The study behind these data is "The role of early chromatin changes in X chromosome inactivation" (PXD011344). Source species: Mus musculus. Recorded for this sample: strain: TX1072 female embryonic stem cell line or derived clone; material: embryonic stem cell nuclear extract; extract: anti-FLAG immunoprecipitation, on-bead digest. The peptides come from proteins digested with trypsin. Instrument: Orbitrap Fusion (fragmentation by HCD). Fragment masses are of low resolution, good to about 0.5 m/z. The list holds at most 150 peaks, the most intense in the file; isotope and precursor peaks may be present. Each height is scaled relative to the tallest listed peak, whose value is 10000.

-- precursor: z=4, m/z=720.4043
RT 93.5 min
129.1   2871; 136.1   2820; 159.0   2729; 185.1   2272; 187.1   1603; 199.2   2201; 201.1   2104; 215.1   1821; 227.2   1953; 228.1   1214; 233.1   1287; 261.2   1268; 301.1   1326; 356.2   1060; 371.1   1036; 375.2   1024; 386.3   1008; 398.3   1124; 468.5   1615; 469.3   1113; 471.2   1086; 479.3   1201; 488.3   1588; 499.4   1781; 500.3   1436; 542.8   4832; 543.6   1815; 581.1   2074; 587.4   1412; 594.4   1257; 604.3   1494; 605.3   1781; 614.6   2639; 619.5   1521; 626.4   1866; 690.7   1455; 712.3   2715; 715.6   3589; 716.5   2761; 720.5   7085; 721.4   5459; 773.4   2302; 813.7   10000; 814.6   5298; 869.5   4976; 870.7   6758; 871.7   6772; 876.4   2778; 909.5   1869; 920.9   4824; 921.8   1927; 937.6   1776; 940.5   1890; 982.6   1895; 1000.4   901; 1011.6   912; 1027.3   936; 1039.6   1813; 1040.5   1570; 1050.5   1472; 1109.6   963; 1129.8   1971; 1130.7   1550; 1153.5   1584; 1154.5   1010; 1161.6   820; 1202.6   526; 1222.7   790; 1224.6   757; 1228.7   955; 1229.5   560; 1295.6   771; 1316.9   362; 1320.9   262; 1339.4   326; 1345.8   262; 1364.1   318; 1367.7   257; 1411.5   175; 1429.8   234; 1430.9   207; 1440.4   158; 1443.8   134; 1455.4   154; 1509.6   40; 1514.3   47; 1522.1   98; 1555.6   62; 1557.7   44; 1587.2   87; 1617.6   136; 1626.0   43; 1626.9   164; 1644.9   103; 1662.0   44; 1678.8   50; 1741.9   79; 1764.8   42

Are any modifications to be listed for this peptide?
None.

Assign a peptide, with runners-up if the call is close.
LLEAQLASGGVVDPVNSVFLPKDVALAR
Confidence: confident, 99%

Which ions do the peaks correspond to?
199.2  a2
227.2  b2
356.2  b3
542.8  y15+++
581.1  y16+++
626.4  y6-H2O
715.6  y13++
773.4  b16-H2O++
813.7  y15++
869.5  y8
870.7  y16++
920.9  y17++
940.5  b10
982.6  y9
1011.6  a11
1027.3  y20++
1039.6  b11
1129.8  y10
1130.7  y10 isotope
1228.7  y11
1429.8  y13
1430.9  y13 isotope
1626.0  y15

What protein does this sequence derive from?
Desmoplakin (Dsp, E9Q557), residues 2136 to 2163.